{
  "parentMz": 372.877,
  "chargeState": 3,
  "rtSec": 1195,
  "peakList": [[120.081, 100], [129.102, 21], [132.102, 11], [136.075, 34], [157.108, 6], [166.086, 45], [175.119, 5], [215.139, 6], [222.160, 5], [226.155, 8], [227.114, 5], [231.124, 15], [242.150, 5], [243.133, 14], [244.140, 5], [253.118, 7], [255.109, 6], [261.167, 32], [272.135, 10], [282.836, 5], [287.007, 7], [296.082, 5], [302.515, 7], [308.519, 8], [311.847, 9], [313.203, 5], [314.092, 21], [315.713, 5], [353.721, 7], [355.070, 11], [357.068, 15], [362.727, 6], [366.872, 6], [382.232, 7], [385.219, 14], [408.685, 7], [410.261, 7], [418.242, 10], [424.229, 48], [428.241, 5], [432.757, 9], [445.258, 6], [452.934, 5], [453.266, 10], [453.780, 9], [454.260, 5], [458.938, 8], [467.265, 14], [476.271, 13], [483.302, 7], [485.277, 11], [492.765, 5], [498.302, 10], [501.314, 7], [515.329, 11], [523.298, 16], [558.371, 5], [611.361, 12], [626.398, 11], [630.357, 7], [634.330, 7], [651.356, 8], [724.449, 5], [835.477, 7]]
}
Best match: DRLIKHTSF (99%)
Calculated mass: 1115.6087 Da; Explained intensity: 34%; Protein's organism: Homo sapiens; Measured neutral mass: 1115.609 Da
Peak assignments: 120.081: Imm-F; 166.086: y_1; 244.140: a_2; 253.118: y_2; 255.109: b_2-NH3; 272.135: b_2; 366.872: prec-H2O³⁺; 382.232: b_6²⁺; 385.219: b_3; 432.757: b_7²⁺; 467.265: b_8-H2O²⁺; 476.271: b_8²⁺; 498.302: b_4; 626.398: b_5

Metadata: Biological source: Homo sapiens. Sample conditions: strain: LP-1; material: cell line MHC class I immunopeptides; extract: 50% acetonitrile C18 elution. The peptides went into the measurement without being digested by a protease. Fragmentation by HCD; spectra measured on Q Exactive.